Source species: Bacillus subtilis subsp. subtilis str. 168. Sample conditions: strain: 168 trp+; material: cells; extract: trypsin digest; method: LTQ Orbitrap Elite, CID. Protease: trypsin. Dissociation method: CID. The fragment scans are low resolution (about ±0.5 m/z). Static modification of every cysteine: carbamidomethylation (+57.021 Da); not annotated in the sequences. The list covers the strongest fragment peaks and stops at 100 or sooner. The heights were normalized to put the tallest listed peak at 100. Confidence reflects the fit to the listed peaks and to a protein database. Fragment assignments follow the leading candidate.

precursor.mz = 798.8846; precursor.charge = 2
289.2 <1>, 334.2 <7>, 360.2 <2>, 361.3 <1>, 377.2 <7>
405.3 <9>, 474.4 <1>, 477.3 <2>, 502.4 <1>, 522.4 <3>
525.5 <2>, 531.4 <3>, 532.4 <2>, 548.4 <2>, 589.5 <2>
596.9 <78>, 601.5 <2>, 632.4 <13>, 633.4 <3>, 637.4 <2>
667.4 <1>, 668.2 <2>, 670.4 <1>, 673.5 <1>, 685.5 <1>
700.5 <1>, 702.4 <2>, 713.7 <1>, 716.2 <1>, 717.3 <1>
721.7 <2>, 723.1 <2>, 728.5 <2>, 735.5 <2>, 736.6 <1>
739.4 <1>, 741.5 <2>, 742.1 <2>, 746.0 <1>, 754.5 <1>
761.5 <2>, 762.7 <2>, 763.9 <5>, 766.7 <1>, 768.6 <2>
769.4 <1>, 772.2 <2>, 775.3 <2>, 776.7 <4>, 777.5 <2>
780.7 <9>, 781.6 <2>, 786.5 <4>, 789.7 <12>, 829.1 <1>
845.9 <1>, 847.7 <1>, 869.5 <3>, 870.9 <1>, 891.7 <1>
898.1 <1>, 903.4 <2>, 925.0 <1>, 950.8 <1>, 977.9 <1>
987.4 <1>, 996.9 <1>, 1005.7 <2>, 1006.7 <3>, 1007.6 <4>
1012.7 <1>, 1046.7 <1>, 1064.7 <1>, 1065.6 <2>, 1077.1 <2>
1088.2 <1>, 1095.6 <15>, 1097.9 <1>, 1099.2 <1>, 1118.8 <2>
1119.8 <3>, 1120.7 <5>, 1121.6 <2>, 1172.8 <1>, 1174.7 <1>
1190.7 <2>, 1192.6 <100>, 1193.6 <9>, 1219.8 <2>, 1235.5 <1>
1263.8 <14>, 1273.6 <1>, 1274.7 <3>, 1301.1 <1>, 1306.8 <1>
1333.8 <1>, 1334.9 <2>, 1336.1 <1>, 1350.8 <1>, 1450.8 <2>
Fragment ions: 1192.6 y10, 596.9 y10^2, 1095.6 y9, 1263.8 y11, 632.4 y11^2, 789.7 p-H2O^2, 405.3 b4, 1193.6 y10+i, 334.2 b3, 377.2 a4, 522.4 y4, 869.5 y7, 768.6 y6, 548.4 y9^2
Assignment: YGIAPPETMDDFIK (prob. 99%)
Theoretical neutral mass: 1595.7541 Da | Error: +0.3 ppm | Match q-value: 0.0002 | From protein: Melibiose/raffinose/stachyose-binding protein MelE (melE, O34335) | Taxon: Bacillus subtilis | Order not shown by the fragments: Y1-I3, P6-E7, M9-D10, D11-K14